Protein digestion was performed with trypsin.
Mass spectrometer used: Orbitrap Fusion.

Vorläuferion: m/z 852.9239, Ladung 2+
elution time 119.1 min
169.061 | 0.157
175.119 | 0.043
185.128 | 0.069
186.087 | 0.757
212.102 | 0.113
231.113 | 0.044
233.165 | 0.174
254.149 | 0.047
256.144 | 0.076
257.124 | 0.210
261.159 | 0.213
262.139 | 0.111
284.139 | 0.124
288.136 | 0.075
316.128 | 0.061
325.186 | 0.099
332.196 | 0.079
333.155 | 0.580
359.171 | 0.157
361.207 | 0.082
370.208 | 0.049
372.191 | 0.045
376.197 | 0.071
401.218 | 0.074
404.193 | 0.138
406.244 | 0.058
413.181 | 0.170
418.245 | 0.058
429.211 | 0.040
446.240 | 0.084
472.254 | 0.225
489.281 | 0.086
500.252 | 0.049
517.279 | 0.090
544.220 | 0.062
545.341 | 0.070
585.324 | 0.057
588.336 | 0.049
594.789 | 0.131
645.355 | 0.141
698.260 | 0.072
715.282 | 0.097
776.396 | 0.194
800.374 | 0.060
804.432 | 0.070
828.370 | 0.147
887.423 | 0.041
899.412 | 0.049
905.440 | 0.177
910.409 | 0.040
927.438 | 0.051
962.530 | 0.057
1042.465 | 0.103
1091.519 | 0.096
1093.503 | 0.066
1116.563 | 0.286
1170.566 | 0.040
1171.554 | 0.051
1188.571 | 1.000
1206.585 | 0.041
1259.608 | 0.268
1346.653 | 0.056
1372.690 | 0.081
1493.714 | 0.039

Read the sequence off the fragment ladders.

The uncharged mass of the precursor at m/z 852.9239 (2+) is 1703.833 Da.

Start at 19.018 (water plus a proton) and follow the y series from the C-terminus:
y2 262.139: +243.121 = tentatively D + K, or R + S, order unknown
y3 361.207: +99.068 = V
y5 588.336: +227.129 = tentatively A + R, or L/I + N, or Q + V, order unknown
y6 645.355: +57.019 = G
y7 776.396: +131.041 = M
y8 905.440: +129.044 = E
y9 1091.519: +186.079 = W
y10 1188.571: +97.052 = P
y11 1259.608: +71.037 = A
y12 1372.690: +113.082 = L/I
Subtracting the last y ion from MH+: 332.15 = a gap (residues unknown)

From the N-terminus, the b series, with one proton (1.007) as its origin:
b2 186.087: +185.080 = tentatively A + N, or G + Q, order unknown
b3 333.155: +147.068 = F
b4 446.240: +113.085 = L/I
b5 517.279: +71.039 = A

So far the sequence reads <185.080>FLAPWEMG<227.129>V<243.121>, with masses in place of the unread parts. L stands for leucine or isoleucine, which have the same mass.

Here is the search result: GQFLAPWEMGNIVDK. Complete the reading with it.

GQ accounts for the 185.080 gap (calc. 185.080).
NI accounts for the 227.129 gap (calc. 227.127).
DK accounts for the 243.121 gap (calc. 243.122).
Its calculated mass is 1703.834 Da, and the precursor gives 1703.833.

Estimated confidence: 99%
Peak identities:
mz,ion
169.06,b2-NH3
186.09,b2
233.17,internal FL-CO
256.14,internal PW-CO
261.16,internal FL
262.14,y2
284.14,internal PW
316.13,b3-NH3
332.20,internal FLA
333.16,b3
361.21,y3
413.18,internal PWE
418.25,a4
429.21,b4-NH3
446.24,b4
489.28,a5
500.25,b5-NH3
517.28,b5
544.22,internal PWEM
588.34,y5
594.79,y10^2
645.36,y6
715.28,internal PWEMGN
776.40,y7
887.42,y8-H2O
905.44,y8
1091.52,y9
1170.57,y10-H2O
1171.55,y10-NH3
1188.57,y10
1259.61,y11
1372.69,y12
Likely also present: IASAEILPTAVFTEPNTGSDLGSLR, charge 3, m/z 853.78; its peaks: y1 175.12, b2 185.13, y5 545.34, b6 585.32, y11 1116.56, y13 1346.65, y14 1493.71